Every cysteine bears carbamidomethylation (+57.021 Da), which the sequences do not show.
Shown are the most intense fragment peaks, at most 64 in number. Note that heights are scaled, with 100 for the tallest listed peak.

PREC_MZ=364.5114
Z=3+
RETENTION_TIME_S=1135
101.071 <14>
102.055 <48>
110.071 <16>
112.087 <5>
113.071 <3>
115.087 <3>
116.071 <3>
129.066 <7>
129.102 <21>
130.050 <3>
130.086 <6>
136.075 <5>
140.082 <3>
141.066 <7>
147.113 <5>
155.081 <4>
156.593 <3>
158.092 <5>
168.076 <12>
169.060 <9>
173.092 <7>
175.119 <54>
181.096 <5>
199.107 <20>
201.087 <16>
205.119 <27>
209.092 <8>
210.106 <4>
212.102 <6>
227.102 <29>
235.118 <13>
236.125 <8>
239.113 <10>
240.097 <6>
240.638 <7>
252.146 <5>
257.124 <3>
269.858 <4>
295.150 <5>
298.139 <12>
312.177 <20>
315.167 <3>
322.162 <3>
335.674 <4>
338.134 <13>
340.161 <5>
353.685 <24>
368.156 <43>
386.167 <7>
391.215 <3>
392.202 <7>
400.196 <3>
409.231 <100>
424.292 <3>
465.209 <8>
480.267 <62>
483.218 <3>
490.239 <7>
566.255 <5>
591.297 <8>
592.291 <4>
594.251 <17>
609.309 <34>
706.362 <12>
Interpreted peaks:
101.071 a1
102.055 immonium E
110.071 immonium H
112.087 immonium R-NH3
129.066 internal GA
156.593 y2++
158.092 a2
168.076 b2-H2O
169.060 b2-NH3
173.092 internal AE-CO
175.119 y1
199.107 internal EP-CO
201.087 internal AE
205.119 y3++
209.092 internal EP-H2O
227.102 internal EP
235.118 internal PH
239.113 b3-H2O
240.097 b3-NH3
240.638 y4++
257.124 b3
295.150 y2-NH3
298.139 internal AEP
312.177 y2
353.685 y6++
368.156 b4-H2O
386.167 b4
392.202 y3-NH3
409.231 y3
465.209 b5-H2O
480.267 y4
483.218 b5
591.297 y5-H2O
594.251 b6-H2O
609.309 y5
706.362 y6
Peptide candidates:
* QGAEPEAPHR: 0.99
Theoretical neutral mass: 1090.5156 Da
Intensity explained: 82%
Source protein: Protein Shroom2 (SHROOM2, Q13796)
Taxon: Homo sapiens

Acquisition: Origin (species): Homo sapiens. Sample details: strain: VCaP; material: prostate cancer cell line. The proteins had been digested by trypsin. Note that the data were acquired on Q Exactive Plus with HCD fragmentation.